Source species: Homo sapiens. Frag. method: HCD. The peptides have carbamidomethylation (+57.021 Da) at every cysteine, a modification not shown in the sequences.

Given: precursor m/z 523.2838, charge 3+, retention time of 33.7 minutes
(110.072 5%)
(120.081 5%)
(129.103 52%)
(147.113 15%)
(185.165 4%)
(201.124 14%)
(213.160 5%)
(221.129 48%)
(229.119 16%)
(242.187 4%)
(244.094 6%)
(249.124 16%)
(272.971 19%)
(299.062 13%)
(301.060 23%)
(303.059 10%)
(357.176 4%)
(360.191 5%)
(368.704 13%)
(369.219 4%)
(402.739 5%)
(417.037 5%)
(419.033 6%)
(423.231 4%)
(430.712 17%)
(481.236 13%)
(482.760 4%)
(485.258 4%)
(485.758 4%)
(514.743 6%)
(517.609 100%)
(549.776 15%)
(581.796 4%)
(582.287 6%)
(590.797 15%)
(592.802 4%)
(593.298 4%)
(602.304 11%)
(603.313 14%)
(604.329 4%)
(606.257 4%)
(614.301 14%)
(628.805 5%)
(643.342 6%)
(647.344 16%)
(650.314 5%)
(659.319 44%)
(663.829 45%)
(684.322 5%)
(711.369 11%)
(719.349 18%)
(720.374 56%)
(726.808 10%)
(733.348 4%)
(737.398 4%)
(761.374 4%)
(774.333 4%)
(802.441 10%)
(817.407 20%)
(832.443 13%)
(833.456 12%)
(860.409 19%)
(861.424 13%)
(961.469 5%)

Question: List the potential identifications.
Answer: KLVEEHLDSEIQK, probability 99%

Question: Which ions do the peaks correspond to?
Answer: H immonium at 110.072; y1-H2O at 129.103; y1 at 147.113; internal LV-CO at 185.165; internal VE-CO at 201.124; internal LV at 213.160; internal VE at 229.119; b2 at 242.187; b6-NH3 2+ at 360.191; b6 2+ at 368.704; b8 2+ at 482.760; y8 2+ at 485.258; y8 2+ iso1 at 485.758; precursor-NH3 3+ at 517.609; y9 2+ at 549.776; b10-H2O 2+ at 581.796; b10-NH3 2+ at 582.287; b10 2+ at 590.797; y5 at 604.329; y10 2+ at 614.301; b11 2+ at 647.344; y11 2+ at 663.829; b12 2+ at 711.369; y12 2+ at 720.374; y7 at 832.443

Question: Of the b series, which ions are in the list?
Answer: b2, b6, b8, b10, b11 and b12.